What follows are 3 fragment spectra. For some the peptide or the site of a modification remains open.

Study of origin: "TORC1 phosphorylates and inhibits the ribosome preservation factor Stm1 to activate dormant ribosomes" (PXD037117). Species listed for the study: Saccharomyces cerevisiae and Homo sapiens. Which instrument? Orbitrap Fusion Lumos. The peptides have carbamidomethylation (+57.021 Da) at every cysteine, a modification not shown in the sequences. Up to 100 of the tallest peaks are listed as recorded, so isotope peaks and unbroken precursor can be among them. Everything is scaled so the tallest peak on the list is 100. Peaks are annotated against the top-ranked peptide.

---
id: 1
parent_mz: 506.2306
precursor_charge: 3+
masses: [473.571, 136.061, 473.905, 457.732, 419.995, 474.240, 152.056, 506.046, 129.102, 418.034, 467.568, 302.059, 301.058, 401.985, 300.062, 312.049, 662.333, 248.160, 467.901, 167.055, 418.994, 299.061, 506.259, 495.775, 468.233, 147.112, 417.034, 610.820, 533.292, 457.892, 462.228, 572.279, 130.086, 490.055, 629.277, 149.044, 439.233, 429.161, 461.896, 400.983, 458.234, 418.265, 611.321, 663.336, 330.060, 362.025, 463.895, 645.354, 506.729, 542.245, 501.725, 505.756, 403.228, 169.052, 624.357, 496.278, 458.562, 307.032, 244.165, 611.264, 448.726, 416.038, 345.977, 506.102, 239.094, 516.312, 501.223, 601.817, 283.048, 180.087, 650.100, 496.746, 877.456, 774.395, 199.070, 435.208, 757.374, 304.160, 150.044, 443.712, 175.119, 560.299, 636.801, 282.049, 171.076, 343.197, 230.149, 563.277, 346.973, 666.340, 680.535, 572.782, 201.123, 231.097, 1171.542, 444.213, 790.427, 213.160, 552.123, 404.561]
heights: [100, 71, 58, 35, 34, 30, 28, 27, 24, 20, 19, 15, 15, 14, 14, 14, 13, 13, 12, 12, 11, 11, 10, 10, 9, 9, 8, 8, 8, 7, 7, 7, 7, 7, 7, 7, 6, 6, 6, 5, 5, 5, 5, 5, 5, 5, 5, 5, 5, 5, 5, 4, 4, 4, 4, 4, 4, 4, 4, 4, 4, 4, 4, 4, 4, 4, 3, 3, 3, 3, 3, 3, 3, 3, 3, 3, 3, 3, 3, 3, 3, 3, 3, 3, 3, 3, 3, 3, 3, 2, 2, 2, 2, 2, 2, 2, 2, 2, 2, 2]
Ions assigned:
147.112 → y(1) +K
248.160 → y(2) +T
418.265 → y(4) +AV
533.292 → y(5) +D
662.333 → y(6) +E
790.427 → y(7) +K
877.456 → y(8) +S
439.233 → y(8)++
495.775 → y(9)++ +L
560.299 → y(10)++ +E
610.820 → y(11)++ +T
129.102 → y(1)-H2O
130.086 → y(1)-NH3
230.149 → y(2)-H2O
201.123 → y(4)-NH3++
601.817 → y(11)-H2O++
666.340 → y(12)-H2O++
199.070 → b(2)-H3PO4
429.161 → b(4)-H3PO4
542.245 → b(5)-H3PO4
629.277 → b(6)-H3PO4
757.374 → b(7)-H3PO4
443.712 → b(8)-H3PO4++
501.223 → b(9)-H3PO4++
1171.542 → b(11)-H3PO4
636.801 → b(12)-H3PO4++
473.571 → p-H3PO4+++
444.213 → int KEDA
473.905 → p-H3PO4+++ 13C
474.240 → p-H3PO4+++ 13C2
496.278 → y(9)++ 13C
611.321 → y(11)++ 13C
663.336 → y(6) 13C
Proposed sequence: S[Phospho]ETELSKEDAVTK - fairly confident; or SET[Phospho]ELSKEDAVTK - doubtful
Too few site-determining ions to place the modification firmly.
Molecular formula: C59H102N15O29P
Monoisotopic mass: 1515.6705 Da
Error: -0.4 ppm
Intensity explained: 39%
Measured neutral mass: 1515.670 Da
Order taken from the database: S1-E2, A10-V11

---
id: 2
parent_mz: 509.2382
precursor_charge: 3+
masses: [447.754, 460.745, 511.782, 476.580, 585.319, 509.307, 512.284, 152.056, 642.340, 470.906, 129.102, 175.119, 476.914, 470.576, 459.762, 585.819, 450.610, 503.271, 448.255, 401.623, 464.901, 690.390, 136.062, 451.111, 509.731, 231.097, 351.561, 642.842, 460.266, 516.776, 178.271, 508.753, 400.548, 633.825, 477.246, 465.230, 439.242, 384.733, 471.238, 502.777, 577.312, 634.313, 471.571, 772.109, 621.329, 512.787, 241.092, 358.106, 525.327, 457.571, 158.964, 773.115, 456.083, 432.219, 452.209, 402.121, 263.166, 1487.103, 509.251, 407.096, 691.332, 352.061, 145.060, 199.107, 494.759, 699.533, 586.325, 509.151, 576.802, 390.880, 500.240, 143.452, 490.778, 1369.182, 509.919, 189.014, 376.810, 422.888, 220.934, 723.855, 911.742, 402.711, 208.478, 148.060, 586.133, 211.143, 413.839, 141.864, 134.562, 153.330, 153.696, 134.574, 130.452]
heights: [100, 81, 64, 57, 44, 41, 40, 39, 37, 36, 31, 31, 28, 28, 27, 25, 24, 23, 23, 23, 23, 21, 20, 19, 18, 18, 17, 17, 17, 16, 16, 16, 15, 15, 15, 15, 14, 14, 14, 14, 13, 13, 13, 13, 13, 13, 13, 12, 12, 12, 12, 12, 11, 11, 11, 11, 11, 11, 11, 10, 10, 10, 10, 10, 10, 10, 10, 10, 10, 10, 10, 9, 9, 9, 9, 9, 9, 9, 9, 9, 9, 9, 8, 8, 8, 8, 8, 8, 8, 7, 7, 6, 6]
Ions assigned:
175.119 → y(1) +R
525.327 → y(4) +PPR
263.166 → y(4)++
384.733 → y(6)++ +SR
634.313 → y(10)++
691.332 → y(11)++ +N
145.060 → b(2) +GS
447.754 → y(8)-H3PO4++
511.782 → y(9)-H3PO4++
585.319 → y(10)-H3PO4++
642.340 → y(11)-H3PO4++
241.092 → b(3)-H2O
452.209 → b(9)-H3PO4++
476.580 → p-H3PO4+++
448.255 → y(8)-H3PO4++ 13C
476.914 → p-H3PO4+++ 13C
477.246 → p-H3PO4+++ 13C2
512.284 → y(9)-H3PO4++ 13C
512.787 → y(9)-H3PO4++ 13C2
585.819 → y(10)-H3PO4++ 13C
586.325 → y(10)-H3PO4++ 13C2
642.842 → y(11)-H3PO4++ 13C
Proposed sequence: GSNFQGS[Phospho]SRPPRR - fairly confident; or GSNFQGSS[Phospho]RPPRR - doubtful
Too few site-determining ions to place the modification firmly.
Molecular formula: C59H97N24O22P
Monoisotopic mass: 1524.6947 Da
Error: -1.3 ppm
Intensity explained: 36%
Measured neutral mass: 1524.693 Da
Order taken from the database: G1-S2, F4-S7, S8-R9, P10-R12

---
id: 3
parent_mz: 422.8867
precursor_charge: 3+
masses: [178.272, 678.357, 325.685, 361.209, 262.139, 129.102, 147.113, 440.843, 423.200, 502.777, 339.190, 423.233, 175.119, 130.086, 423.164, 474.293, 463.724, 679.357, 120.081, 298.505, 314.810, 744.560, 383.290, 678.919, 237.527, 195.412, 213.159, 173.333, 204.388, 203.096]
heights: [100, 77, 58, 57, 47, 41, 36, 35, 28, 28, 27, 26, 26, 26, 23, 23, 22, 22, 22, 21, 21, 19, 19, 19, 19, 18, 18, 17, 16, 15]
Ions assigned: none made
Proposed sequence: not identified
Measured neutral mass: 1265.638 Da